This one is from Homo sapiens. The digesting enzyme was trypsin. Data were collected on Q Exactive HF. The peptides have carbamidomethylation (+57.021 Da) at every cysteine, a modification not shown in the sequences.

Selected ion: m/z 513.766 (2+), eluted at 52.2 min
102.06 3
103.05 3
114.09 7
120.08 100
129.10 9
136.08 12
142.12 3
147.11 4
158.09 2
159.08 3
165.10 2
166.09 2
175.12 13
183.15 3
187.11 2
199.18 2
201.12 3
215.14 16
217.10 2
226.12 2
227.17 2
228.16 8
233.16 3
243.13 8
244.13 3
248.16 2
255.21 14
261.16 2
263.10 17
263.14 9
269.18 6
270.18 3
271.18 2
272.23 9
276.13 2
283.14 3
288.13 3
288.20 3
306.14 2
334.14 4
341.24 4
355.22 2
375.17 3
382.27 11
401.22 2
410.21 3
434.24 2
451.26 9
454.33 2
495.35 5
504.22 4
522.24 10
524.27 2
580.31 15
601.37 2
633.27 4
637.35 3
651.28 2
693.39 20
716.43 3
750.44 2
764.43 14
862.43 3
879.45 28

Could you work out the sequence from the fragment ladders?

The 2+ precursor at m/z 513.766 corresponds to a neutral mass of 1025.517 Da.

y ladder, starting at 19.018 for water plus a proton, read from the C-terminus:
y1 175.12: +156.10 = R
y2 288.20: +113.08 = L/I
y3 451.26: +163.06 = Y
y4 580.31: +129.05 = possibly E
y5 693.39: +113.08 = L/I
y6 764.43: +71.04 = A
y7 879.45: +115.02 = possibly D
Difference between MH+ and the last y ion: 147.07 = F

b series, N-terminal end first, starting from the mass of a proton (1.007):
b2 263.10: +262.09 = a gap consistent with D + F, or M + M
b3 334.14: +71.04 = A

The steps fix F[gap 115.02]AL[gap 129.05]YLR, where a mass stands for residues that they leave open. L is written for L/I.

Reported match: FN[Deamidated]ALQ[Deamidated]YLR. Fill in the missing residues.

- N[Deamidated]: calculated 115.027, observed 115.02
- Q[Deamidated]: calculated 129.043, observed 129.05
The whole peptide comes to 1025.518 Da, against 1025.517 measured.

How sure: 99%
Annotated peaks: 120.08: Imm-F | 136.08: Imm-Y | 158.09: y1-NH3 | 175.12: y1 | 215.14: internal LQ[Deamidated]-CO | 243.13: internal LQ[Deamidated] | 263.10: b2 | 271.18: y2-NH3 | 288.20: y2 | 306.14: a3 | 334.14: b3 | 434.24: y3-NH3 | 451.26: y3 | 580.31: y4 | 693.39: y5 | 764.43: y6 | 862.43: y7-NH3 | 879.45: y7